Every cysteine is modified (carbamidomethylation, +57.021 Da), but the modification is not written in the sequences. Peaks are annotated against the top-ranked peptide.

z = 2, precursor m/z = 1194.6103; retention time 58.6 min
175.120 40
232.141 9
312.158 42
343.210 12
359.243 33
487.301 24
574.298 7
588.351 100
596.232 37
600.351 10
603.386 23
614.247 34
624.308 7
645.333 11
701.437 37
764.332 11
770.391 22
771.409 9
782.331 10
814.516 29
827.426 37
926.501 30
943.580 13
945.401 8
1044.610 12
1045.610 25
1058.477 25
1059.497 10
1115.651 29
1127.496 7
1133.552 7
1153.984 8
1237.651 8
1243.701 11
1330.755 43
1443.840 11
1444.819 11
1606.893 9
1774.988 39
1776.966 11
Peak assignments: y1 +R (175.120); y3 +AL (359.243); y4 +Q (487.301); y5 +T (588.351); y6 +I (701.437); y7 +L (814.516); y9 +TE (1044.610); y10 +A (1115.651); y11 +Q (1243.701); y12 +S (1330.755); y13 +L (1443.840); y14 +Y (1606.893); y16 +PA (1774.988); b7 (614.247); b9 +PA (782.331); b10 +Y (945.401); b11 +L (1058.477); b7-H2O (596.232); b9-H2O (764.332); b12-H2O (1127.496)
Best match: DGEGGPTPAYLSQATELITQALR
Probability: 0.99
Modified residues: none
Elemental formula: C103H166N28O37
Precursor mass error: +3.8 ppm
Intensity explained: 64%
Cleavages seen: 13 of 22
Protein match: Sorting nexin-15 (SNX15, Q9NRS6)
Position in protein: 259-281

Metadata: The sample under study is from Homo sapiens. Peptide fragmentation: HCD.